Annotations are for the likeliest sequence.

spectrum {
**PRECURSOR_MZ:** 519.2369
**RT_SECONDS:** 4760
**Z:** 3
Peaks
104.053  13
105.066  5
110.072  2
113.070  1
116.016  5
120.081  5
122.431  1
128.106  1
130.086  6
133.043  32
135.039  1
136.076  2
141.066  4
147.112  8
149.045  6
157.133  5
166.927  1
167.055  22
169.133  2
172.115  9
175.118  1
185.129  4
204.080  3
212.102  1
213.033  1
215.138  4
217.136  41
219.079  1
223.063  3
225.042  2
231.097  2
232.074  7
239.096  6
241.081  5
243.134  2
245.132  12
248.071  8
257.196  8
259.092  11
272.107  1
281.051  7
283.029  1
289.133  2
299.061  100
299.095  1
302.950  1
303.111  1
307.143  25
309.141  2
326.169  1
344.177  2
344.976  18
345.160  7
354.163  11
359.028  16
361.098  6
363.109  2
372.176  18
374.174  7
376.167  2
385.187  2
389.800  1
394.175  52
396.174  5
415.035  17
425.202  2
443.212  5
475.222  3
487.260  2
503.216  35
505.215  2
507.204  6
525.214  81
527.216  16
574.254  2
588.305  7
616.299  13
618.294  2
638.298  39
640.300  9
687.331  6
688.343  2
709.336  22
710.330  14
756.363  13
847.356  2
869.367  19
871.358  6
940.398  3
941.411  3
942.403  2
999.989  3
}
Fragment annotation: 147.11 (y1), 307.14 (y2), 394.18 (y3), 525.21 (y4), 638.30 (y5), 709.34 (y6), 869.37 (y7), 940.40 (y8), 245.13 (b2), 374.17 (b3), 503.22 (b4), 616.30 (b5), 687.33 (b6), 130.09 (y1-NH3), 289.13 (y2-H2O), 376.17 (y3-H2O), 507.20 (y4-H2O), 217.14 (a2), 475.22 (a4), 588.31 (a5), 157.13 (internal IA-CO), 185.13 (internal IA), 204.08 (internal AC(+57.02)-CO), 215.14 (internal IE-CO), 219.08 (internal MS), 231.10 (internal EE-CO), 232.07 (internal AC(+57.02)), 241.08 (internal EE-H2O), 243.13 (internal IE), 248.07 (internal SC(+57.02)), 259.09 (internal EE), 303.11 (internal AC(+57.02)A), 345.16 (internal IAC(+57.02)), 354.16 (internal IEE-H2O), 372.18 (internal IEE), 443.21 (internal EEIA), 104.05 (immonium M), 133.04 (immonium C(cam))
Candidate sequences:
1. MIEEIAC(+57.02)AIMSC(+57.02)K - 0.99
Modified residues: carbamidomethylation on C7 and carbamidomethylation on C12; Formula: C63H110N16O21S4; Calculated mass: 1554.6914 Da; Precursor mass error: -1.6 ppm; Intensity explained: 60%; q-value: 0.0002; Neutral mass: 1554.689 Da

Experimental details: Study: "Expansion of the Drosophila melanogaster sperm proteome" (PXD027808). The sample was obtained from Drosophila melanogaster. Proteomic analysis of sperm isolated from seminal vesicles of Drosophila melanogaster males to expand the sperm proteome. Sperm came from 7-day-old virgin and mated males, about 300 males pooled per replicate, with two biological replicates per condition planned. Sample details: strain: w1118; material: sperm from seminal vesicles; time: 7 days old; medium: cornmeal medium. The digest was prepared with trypsin. Instrument used: Q Exactive.